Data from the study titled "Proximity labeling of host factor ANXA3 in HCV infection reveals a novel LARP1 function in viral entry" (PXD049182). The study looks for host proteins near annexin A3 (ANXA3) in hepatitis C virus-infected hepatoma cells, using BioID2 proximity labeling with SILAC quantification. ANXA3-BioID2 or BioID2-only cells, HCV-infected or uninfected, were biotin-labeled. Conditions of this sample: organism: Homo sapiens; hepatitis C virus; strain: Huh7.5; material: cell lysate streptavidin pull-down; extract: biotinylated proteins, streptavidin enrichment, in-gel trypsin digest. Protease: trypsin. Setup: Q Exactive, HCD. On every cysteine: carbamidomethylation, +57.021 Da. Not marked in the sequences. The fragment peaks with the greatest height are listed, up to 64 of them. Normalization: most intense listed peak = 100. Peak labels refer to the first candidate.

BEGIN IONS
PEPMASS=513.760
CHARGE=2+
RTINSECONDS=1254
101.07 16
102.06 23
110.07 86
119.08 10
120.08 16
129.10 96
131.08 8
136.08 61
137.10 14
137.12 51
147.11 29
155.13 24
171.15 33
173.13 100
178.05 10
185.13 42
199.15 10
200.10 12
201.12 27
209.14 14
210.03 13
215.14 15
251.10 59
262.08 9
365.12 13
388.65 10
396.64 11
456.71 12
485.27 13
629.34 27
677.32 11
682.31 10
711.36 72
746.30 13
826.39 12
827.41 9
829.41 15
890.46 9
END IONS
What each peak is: Imm-Q at 101.07, Imm-E at 102.06, a2 at 173.13, y1 at 185.13, b2 at 201.12, y4 at 485.27, y6 at 711.36, y7 at 826.39
What it could be:
1. TVDPETQAR(+10) (0.99)
Modifications: a heavy SILAC label on R9
Molecular formula: C35[13C]6H69N9[15N]4O17
Share of listed intensity explained: 30%
Cleavages seen: 4 of 8
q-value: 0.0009
Observed mass: 1025.505 Da
Residues the ladder does not order: T1-V2, P4-E5, T6-A8